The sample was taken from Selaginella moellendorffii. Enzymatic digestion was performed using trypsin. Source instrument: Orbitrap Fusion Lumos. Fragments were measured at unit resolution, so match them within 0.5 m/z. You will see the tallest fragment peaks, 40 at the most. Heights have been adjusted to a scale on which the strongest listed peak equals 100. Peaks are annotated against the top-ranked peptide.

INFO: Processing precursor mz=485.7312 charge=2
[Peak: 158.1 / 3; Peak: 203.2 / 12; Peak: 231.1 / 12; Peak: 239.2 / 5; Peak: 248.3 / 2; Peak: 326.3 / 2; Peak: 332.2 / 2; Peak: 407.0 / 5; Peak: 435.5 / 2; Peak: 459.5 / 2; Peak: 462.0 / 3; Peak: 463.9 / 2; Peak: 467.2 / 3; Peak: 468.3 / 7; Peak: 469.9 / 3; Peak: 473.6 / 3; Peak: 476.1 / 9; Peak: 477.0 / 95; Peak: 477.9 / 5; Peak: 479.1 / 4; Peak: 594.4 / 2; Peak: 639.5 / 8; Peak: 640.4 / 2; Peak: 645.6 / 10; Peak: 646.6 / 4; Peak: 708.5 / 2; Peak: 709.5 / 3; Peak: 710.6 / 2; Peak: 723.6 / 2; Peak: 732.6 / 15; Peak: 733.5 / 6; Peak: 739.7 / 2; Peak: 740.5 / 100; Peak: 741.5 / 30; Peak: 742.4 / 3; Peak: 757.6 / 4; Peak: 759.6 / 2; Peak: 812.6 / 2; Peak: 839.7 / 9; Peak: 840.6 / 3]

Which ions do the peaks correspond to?
248.3: y2, 639.5: y5, 740.5: y6, 839.7: y7, 231.1: b2, 332.2: b3, 594.4: b5, 203.2: a2, 477.0: precursor-H2O++, 640.4: y5 13C, 741.5: y6 13C, 840.6: y7 13C

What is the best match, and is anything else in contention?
{"MVTFDETK": "99%"}